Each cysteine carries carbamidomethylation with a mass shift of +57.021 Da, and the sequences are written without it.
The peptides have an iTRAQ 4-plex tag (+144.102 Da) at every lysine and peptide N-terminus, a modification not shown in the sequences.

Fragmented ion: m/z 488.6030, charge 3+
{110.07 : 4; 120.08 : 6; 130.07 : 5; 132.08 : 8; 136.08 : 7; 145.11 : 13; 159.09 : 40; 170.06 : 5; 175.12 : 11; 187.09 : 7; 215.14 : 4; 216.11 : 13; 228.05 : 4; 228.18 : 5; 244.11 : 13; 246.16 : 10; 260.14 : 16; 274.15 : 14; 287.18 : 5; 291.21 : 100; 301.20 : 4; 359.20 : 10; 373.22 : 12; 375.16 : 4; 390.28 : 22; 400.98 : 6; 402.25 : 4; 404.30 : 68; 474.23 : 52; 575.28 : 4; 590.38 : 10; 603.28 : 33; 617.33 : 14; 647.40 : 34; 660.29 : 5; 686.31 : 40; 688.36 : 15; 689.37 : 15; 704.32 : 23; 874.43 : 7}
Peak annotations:
145.11  tag ion
159.09  imm(W)
215.14  int(TI)
216.11  int(GW-28)
244.11  int(GW)
260.14  b1
287.18  y3-17^2
291.21  y1
359.20  b2
404.30  y2
474.23  b3
575.28  a4
590.38  y3
603.28  b4
647.40  y4
686.31  b5-18
704.32  b5
874.43  b7
Shortlist:
* DVDETIGWIK (0.99)
Mods: only the fixed ones; Elemental formula: C61[13C]6H106N14[15N]2O20; Theoretical neutral mass: 1462.7911 Da; Bonds covered: 9 of 9; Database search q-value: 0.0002; Protein: Spectrin alpha chain, non-erythrocytic 1 (Sptan1, P16546); Protein's organism: Mus musculus; Precursor neutral mass: 1462.787 Da

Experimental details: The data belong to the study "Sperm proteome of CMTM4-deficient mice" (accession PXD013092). Organism: Mus musculus. Sample conditions: material: sperm; itraq mix: Cmtm4 knockout and wild type. Cleaved with trypsin. The instrument used was Q Exactive.